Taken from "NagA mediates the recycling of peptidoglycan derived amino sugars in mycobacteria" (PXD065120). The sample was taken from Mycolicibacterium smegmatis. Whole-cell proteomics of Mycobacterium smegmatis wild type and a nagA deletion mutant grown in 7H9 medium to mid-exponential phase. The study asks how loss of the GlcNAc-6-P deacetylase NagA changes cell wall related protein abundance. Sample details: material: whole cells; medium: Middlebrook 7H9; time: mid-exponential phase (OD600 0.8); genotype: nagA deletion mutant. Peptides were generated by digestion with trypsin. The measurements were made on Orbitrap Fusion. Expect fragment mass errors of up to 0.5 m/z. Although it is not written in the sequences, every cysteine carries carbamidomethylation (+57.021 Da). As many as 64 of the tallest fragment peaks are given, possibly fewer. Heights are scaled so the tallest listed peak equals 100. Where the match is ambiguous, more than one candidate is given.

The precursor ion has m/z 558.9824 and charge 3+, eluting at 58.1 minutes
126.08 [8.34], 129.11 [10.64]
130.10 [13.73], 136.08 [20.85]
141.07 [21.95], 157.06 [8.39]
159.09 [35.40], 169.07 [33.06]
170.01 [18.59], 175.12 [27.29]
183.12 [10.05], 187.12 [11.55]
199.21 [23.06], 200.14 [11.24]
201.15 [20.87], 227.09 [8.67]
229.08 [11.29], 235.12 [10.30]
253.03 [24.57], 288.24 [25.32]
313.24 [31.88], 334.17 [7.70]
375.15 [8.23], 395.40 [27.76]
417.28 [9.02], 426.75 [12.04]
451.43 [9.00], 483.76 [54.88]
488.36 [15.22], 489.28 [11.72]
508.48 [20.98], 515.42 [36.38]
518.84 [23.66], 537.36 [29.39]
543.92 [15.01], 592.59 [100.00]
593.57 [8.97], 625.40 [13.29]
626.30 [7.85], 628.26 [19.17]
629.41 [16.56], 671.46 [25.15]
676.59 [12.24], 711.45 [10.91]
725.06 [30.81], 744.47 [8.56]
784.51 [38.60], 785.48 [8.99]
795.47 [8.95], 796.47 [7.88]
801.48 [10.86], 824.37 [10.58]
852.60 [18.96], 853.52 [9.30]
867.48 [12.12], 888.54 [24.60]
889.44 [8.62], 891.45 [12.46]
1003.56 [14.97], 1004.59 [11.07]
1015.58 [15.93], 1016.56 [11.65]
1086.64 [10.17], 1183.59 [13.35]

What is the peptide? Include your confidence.
LLPPAPAYGGIHAELR
Confidence in the match: 99%

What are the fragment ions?
  136.08 Imm-Y
  157.06 y_1-H2O
  175.12 y_1
  199.21 a_2
  227.09 b_2
  288.24 y_2
  313.24 y_5^2
  395.40 y_11^3
  417.28 y_3
  426.75 y_8^2
  451.43 y_13^3
  483.76 y_14^3
  488.36 y_4
  508.48 y_9^2
  543.92 y_10^2
  592.59 y_11^2
  625.40 y_5
  628.26 y_12^2
  676.59 y_13^2
  725.06 y_14^2
  795.47 y_7
  852.60 y_8
  853.52 y_8 13C
  1015.58 y_9
  1016.56 y_9 13C
  1086.64 y_10
  1183.59 y_11

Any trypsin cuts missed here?
None present.

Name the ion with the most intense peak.
The identity of the m/z 592.59 peak is y_11^2: the last 11 residues (PAYGGIHAELR), charge 2+.

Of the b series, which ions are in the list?
b2.